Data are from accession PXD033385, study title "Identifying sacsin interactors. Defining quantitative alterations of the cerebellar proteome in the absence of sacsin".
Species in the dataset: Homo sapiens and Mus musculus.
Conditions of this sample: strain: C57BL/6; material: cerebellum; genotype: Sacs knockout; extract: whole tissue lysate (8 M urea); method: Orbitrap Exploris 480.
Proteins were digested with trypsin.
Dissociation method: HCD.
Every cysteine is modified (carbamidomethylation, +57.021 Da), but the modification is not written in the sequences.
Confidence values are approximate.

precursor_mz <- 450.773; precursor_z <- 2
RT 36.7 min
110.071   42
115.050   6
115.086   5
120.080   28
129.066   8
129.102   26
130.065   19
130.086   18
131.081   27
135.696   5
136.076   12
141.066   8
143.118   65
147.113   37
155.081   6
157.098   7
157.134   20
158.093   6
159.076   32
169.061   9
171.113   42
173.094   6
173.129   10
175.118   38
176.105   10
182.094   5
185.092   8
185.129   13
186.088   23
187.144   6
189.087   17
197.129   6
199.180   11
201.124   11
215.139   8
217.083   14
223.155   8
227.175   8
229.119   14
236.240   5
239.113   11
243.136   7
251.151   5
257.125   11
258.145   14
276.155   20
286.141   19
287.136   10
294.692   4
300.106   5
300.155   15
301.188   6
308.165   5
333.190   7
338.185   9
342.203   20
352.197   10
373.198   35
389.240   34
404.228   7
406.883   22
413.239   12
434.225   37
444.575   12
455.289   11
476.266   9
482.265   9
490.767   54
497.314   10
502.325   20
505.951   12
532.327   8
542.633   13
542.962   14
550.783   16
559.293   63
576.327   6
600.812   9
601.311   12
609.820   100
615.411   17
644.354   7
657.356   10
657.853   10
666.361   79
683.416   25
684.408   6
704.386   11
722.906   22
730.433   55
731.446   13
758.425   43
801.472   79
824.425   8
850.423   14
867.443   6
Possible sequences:
* VADLILEK: near certain, 99%
PTMs: none
Formula: C41H73N9O13
Theoretical neutral mass: 899.5328 Da
Bonds covered: 7 of 7
What each peak is: 801.472 y7+; 143.118 a2+; 730.433 y6+; 171.113 b2+; 147.113 y1+; 389.240 y3+; 129.102 y1-H2O+; 502.325 y4+; 276.155 y2+; 342.203 internal DLI; 286.141 b3+; 130.086 y1-NH3+; 615.411 y5+; 300.155 internal ADL; 258.145 a3+; 413.239 internal ADLI; 455.289 internal DLIL